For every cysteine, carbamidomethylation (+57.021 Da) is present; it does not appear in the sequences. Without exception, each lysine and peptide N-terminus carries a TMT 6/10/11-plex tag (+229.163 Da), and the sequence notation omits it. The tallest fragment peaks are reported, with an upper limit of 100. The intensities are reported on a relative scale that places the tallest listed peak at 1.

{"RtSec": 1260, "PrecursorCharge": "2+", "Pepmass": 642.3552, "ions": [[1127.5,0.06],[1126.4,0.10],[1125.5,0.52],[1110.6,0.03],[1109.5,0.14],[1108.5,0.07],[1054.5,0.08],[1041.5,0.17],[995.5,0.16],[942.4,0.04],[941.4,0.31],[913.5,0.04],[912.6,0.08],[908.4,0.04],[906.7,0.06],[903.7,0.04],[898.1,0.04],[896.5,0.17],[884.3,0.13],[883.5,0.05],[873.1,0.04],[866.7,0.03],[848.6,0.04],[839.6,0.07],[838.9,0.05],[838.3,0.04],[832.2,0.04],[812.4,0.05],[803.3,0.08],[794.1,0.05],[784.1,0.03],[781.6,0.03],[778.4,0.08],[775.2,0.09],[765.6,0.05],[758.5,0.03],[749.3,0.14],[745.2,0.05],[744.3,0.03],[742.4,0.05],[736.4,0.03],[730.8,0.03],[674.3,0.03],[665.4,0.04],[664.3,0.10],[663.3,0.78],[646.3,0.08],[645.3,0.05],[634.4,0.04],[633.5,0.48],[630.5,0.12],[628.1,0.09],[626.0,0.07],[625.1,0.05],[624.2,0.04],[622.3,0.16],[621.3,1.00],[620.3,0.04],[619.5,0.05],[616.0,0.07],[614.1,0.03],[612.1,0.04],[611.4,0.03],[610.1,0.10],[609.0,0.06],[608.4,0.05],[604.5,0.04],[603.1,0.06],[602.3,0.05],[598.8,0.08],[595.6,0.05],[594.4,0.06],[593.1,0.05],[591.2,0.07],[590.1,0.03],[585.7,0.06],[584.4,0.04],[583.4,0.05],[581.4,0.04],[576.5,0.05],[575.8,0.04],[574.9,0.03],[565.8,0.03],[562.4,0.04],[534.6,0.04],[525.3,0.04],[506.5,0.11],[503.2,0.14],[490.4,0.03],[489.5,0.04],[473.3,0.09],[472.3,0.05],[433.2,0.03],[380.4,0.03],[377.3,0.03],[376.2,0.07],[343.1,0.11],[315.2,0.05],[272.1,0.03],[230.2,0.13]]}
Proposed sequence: IYDQFVNR
Confidence: confident
Molecular formula: C56[13C]4H91N14[15N]O16
Theoretical neutral mass: 1282.6873 Da
Precursor mass error: +6.7 ppm
Bonds covered: 7 of 7
Protein: Lactaldehyde dehydrogenase (aldA, P25553)
Peptide ends: one end was not made by the enzyme
Matched peaks: y2-NH3 (272.1) | a1 (315.2) | b1 (343.1) | b2 (506.5) | b3 (621.3) | b3+i (622.3) | precursor-H2O^2 (633.5) | y5-NH3 (646.3) | y5 (663.3) | y5+i (664.3) | b4 (749.3) | y6 (778.4) | b5 (896.5) | y7 (941.4) | y7+i (942.4) | b6 (995.5) | b7 (1109.5) | b7+i (1110.6)

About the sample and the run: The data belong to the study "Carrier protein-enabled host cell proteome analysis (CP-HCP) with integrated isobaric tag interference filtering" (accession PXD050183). Species of origin: Escherichia coli. DH5-alpha E. coli grown in LB, lysed, trypsin-digested, TMT-labelled and multiplexed with varying carrier proteome and BSA; analysed on Orbitrap Fusion by data-dependent MS2 or SPS-MS3 with real-time search. Sample details: strain: DH5-alpha; material: cell lysate digest; medium: LB broth. Proteolysis: trypsin. Acquisition: CID on Orbitrap Fusion. Fragments were measured at unit resolution, so match them within 0.5 m/z.